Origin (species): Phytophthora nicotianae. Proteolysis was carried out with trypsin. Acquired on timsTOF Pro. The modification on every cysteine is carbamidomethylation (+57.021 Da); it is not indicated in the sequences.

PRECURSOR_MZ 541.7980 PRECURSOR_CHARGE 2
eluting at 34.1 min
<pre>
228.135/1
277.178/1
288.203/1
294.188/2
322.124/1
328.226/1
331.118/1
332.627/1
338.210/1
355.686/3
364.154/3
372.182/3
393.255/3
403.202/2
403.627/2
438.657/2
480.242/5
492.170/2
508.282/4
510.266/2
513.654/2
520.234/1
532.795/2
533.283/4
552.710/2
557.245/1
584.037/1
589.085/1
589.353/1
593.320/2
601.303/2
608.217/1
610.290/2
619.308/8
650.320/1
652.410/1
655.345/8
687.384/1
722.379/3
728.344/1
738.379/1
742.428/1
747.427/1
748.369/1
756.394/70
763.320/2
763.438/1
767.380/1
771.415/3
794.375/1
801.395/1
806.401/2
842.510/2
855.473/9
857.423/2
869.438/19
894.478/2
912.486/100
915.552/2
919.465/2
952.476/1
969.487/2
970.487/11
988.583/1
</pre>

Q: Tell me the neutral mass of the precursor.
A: Neutral mass: 1081.581 Da; formula: (m/z − 1.00728) × 2.

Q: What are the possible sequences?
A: GIGVTFDVFK [99%]

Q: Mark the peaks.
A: y8 (912.486), y6 (756.394), y7 (855.473), y5 (655.345), y4 (508.282), prec-NH3^2 (533.283), y3 (393.255), internal TFD (364.154), b8-H2O (771.415), prec-H2O^2 (532.795), y8-H2O (894.478), y6-H2O (738.379), b3 (228.135)

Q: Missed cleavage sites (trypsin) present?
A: It has none.

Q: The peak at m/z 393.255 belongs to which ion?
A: The ion y3 accounts for m/z 393.255: the last 3 residues (VFK), charge 1+.